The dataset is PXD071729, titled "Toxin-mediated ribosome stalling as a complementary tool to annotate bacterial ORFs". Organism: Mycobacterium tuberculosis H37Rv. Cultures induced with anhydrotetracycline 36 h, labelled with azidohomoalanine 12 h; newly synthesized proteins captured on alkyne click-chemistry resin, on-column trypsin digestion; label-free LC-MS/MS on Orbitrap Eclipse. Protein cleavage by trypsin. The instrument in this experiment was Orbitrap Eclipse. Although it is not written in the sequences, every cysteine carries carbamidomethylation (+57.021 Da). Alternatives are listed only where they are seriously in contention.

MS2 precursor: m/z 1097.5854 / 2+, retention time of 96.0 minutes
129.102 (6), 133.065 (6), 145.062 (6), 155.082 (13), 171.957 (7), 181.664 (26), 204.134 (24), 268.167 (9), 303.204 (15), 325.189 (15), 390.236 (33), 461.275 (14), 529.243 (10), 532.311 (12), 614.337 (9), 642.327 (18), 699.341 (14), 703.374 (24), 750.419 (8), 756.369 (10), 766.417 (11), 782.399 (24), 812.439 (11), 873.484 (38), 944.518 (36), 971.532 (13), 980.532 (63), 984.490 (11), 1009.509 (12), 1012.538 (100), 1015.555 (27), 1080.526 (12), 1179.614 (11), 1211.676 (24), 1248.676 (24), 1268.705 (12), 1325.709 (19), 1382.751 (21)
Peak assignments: y2 +GK = 204.13 | y3 +V = 303.20 | y4 +S = 390.24 | y5 +A = 461.28 | y6 +A = 532.31 | y8 +GN = 703.37 | y10 +GL = 873.48 | y11 +A = 944.52 | y12 +A = 1015.56 | y14 +PV = 1211.68 | y15 +G = 1268.71 | y16 +G = 1325.71 | y17 +G = 1382.75 | y24^2 = 1012.54 | b3 +GLP = 268.17 | b4 +G = 325.19 | b8 = 699.34 | b9 +L = 812.44 | b14 = 1179.61 | y1-H2O = 129.10 | y24-CH4SO^2 = 980.53 | internal-PG = 155.08 | internal-PGLGGM(+15.99) = 529.24
First choice: GLPGLGGM(+15.99)LGGGPVAAGLGNAASVGK
Probability correct: 0.99
Runners-up: nothing close
Modified residues: oxidation on M8
Calculated mass: 2193.1576 Da
Precursor error: -0.6 ppm
Matched intensity: 74%
Bonds covered: 17 of 25
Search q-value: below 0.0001
Measured neutral mass: 2193.156 Da
Order not fixed by the main ion series: G1-L2, L5-M8, P13-V14, G17-L18, G19-N20, G25-K26